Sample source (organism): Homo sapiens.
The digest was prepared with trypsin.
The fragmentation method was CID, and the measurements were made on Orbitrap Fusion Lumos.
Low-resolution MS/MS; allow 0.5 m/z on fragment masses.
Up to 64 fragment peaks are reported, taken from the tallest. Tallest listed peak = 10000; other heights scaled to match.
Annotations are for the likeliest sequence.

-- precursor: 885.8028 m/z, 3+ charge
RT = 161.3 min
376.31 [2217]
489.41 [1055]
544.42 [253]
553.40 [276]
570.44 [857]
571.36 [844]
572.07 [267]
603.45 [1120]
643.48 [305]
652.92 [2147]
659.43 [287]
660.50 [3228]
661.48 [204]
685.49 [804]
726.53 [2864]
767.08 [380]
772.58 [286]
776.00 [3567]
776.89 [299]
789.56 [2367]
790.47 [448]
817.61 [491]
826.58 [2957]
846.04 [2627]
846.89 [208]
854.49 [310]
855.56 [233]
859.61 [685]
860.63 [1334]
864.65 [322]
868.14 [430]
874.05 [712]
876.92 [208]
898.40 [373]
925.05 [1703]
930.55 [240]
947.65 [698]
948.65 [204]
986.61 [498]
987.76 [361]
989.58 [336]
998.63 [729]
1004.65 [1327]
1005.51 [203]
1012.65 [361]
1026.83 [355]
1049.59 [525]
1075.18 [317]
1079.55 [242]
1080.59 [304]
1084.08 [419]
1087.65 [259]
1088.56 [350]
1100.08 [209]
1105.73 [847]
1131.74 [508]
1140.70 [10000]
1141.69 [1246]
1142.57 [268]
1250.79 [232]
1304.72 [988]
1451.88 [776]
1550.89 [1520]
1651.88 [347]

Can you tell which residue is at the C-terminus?
K, lysine.

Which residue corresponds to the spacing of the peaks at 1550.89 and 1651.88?
Between the peaks lies a gap of 100.99, matching threonine (T), for which the residue mass is 101.05.

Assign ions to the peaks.
376.31: y1
489.41: y2
570.44: b4
603.45: y3
643.48: y4-NH3
652.92: b10^2
660.50: y4
661.48: y4 iso1
685.49: b5
726.53: b11^2
767.08: b12-H2O^2
772.58: y5-NH3
776.00: b12^2
789.56: y5
790.47: y5 iso1
817.61: b13-H2O^2
826.58: b13^2
846.04: b14-H2O^2
860.63: y6
925.05: b16-H2O^2
930.55: y7-NH3
947.65: y7
948.65: y7 iso1
989.58: b17-H2O^2
998.63: b17^2
1004.65: y8
1005.51: y8 iso1
1012.65: b8
1075.18: b19-H2O^2
1087.65: y9-H2O
1105.73: y9
1131.74: b20-H2O^2
1140.70: b20^2
1304.72: b10
1451.88: b11
1550.89: b12
1651.88: b13

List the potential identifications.
(tmt)-AVAVDPTEEYFVTGSAEGNIK(tmt)
Estimated probability: 99%

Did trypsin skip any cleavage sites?
Missed sites: 0.

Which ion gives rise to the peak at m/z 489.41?
The annotation at m/z 489.41 is y2, which stands for the last 2 residues (IK), charge 1+.

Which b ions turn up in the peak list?
b4, b5, b8, b10, b11, b12, b13, b17 and b20.

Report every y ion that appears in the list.
y1, y2, y3, y4, y5, y6, y7, y8 and y9.